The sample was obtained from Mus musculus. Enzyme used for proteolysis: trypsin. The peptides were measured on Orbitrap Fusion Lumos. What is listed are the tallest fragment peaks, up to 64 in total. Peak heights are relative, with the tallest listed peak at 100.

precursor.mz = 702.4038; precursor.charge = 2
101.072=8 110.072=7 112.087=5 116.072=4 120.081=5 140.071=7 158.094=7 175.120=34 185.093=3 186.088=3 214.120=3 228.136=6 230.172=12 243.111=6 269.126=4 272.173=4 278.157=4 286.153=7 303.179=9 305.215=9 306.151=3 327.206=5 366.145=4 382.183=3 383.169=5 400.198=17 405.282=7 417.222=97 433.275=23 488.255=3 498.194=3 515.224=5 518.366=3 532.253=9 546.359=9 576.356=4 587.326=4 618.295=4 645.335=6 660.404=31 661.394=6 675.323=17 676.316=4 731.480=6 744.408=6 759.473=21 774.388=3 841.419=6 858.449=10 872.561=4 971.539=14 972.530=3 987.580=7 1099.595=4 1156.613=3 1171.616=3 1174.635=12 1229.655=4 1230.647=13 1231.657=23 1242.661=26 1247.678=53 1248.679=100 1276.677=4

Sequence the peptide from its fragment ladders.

A neutral mass of 1402.793 Da follows from the precursor at m/z 702.4038 with charge 2+.

y series from the C-terminal end, starting value H2O + H+ (19.018):
y1 175.120: +156.102 = R
y2 303.179: +128.059 = Q
y3 417.222: +114.043 = N
y4 532.253: +115.031 = D
y5 645.335: +113.082 = L/I
y6 744.408: +99.073 = V
y7 858.449: +114.041 = N
y8 971.539: +113.090 = L/I
Gap between the last y ion and the whole peptide (MH+): 432.26 = Q with the terminal +304.21

The b ladder begins at 1.007 (a proton) and is read from the N-terminus:
b1 433.275: +432.268 = Q with the terminal +304.21
b2 546.359: +113.084 = L/I
b3 660.404: +114.045 = N
b4 759.473: +99.069 = V
b5 872.561: +113.088 = L/I
b6 987.580: +115.019 = D
From the final b ion to the full peptide (MH+, water subtracted): 398.21 = a gap that this step does not resolve

The peptide that matches is (tmtpro)-QLNVIDNQR, with a calculated mass of 1402.785 Da. Caveat: nothing in these steps tells L from I.

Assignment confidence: 0.99
Peak assignments: 175.120 -> y1 +R, 303.179 -> y2 +Q, 417.222 -> y3 +N, 532.253 -> y4 +D, 645.335 -> y5 +I, 744.408 -> y6 +V, 858.449 -> y7 +N, 971.539 -> y8 +L, 433.275 -> b1 +(tmtpro)-Q, 546.359 -> b2 +L, 660.404 -> b3 +N, 759.473 -> b4 +V, 872.561 -> b5 +I, 987.580 -> b6 +D, 158.094 -> y1-NH3, 286.153 -> y2-NH3, 400.198 -> y3-NH3, 515.224 -> y4-NH3, 841.419 -> y7-NH3, 405.282 -> a1, 518.366 -> a2, 731.480 -> a4, 214.120 -> int. NV, 228.136 -> int. LN, 243.111 -> int. NQ, 327.206 -> int. LNV, 101.072 -> imm. Q, 112.087 -> imm. R-NH3, 305.215 -> cleaved tag